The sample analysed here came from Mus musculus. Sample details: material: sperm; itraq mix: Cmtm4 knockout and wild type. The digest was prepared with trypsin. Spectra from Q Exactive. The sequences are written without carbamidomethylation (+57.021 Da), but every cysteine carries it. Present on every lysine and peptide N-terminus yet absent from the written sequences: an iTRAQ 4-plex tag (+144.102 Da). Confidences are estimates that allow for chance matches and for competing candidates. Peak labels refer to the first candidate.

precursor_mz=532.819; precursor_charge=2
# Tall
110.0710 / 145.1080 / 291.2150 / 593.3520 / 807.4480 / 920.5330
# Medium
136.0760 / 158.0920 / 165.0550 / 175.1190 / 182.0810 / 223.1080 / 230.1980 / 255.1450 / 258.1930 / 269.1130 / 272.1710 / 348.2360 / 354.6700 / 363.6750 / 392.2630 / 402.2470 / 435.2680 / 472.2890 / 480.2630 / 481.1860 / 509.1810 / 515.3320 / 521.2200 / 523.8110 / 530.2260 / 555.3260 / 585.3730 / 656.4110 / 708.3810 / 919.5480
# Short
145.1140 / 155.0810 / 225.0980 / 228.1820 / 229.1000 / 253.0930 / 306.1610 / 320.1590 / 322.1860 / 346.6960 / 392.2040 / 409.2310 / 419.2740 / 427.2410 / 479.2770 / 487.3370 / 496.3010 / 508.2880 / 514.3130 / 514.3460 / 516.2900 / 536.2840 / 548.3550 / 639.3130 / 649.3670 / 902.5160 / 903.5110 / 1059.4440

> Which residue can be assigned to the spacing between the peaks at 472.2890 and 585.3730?
The spacing of 113.0840 matches leucine or isoleucine (L/I), whose residue mass is 113.0841.

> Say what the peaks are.
593.3520 y(5), 807.4480 y(7), 145.1080 cleaved tag, 110.0710 immonium H, 175.1190 y(1), 472.2890 b(3), 708.3810 y(6), 272.1710 y(2), 258.1930 b(1), 656.4110 b(5), 255.1450 y(2)-NH3, 585.3730 b(4), 230.1980 a(1), 158.0920 y(1)-NH3, 480.2630 y(4), 523.8110 precursor-H2O++, 409.2310 y(3), 322.1860 int. LAH, 392.2040 y(3)-NH3

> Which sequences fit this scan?
IVDLAHPR
Estimated confidence: 99%
Alternative assignments: none in contention

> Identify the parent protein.
Sperm microtubule associated protein 2-like (Spmap2l, Q9DA15), residues 337 to 344.

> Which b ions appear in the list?
b1, b3, b4 and b5.